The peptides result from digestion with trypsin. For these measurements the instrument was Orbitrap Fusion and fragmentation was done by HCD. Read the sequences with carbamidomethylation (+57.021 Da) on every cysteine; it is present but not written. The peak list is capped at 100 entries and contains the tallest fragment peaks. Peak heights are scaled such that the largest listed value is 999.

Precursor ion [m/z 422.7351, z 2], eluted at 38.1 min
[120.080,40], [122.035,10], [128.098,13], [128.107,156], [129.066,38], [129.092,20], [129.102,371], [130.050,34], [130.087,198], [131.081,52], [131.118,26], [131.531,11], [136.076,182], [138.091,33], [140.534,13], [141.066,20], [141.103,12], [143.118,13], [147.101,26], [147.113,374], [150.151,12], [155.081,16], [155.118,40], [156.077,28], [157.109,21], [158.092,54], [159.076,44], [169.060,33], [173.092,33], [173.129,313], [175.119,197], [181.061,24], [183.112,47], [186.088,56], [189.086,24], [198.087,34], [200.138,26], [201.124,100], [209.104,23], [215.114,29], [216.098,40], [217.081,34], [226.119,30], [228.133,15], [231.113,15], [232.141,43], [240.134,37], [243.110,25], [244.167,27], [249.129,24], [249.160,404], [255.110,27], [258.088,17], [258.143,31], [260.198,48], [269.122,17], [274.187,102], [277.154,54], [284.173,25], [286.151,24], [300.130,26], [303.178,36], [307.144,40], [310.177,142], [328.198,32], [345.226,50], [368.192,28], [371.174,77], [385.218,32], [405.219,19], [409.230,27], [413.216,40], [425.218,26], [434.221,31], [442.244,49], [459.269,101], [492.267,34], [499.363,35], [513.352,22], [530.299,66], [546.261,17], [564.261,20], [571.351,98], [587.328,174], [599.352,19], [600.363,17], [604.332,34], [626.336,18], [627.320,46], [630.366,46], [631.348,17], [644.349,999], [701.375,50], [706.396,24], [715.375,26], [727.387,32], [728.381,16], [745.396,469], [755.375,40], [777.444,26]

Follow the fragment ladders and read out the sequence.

At charge 2+, a precursor m/z of 422.7351 gives a neutral mass of 843.456 Da.

Beginning at water plus a proton (19.018), read the y ions from the C-terminus:
y1 175.119: +156.101 = R
y2 232.141: +57.022 = G
y3 345.226: +113.085 = L/I
y4 459.269: +114.043 = N
y ion 587.328: +128.059 = perhaps Q, or A + G (order unknown)
y ion 644.349: +57.021 = G
y ion 745.396: +101.047 = T
From the final y ion to the whole peptide (MH+): 99.07 = V

b ions read from the N-terminal end; the starting point is a proton (1.007):
b2 201.124: +200.117 = perhaps L/I + S, or T + V (order unknown)
b3 258.143: +57.019 = G

That gives VTG(128.059 Da)NLGR; these steps do not settle the rest. L stands for leucine or isoleucine, which have the same mass.

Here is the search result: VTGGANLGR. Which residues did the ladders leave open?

128.059 Da is GA, whose residues add up to 128.059.
Peptide mass: 843.456 Da (calculated).

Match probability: 0.99
Labelled peaks:
  175.12 y1 +R
  232.14 y2 +G
  345.23 y3 +L
  459.27 y4 +N
  587.33 y6 +GA
  644.35 y7 +G
  745.40 y8 +T
  201.12 b2 +VT
  258.14 b3 +G
  157.11 y1-H2O
  158.09 y1-NH3
  215.11 y2-NH3
  328.20 y3-NH3
  442.24 y4-NH3
  627.32 y7-NH3
  727.39 y8-H2O
  183.11 b2-H2O
  240.13 b3-H2O
  368.19 b5-H2O
  173.13 a2
  129.07 internal GA
  131.08 internal TG-CO
  141.07 internal TG-H2O
  159.08 internal TG
  186.09 internal AN
  198.09 internal TGG-H2O
  200.14 internal NL-CO
  216.10 internal TGG
  228.13 internal NL
  243.11 internal GAN
  300.13 internal GGAN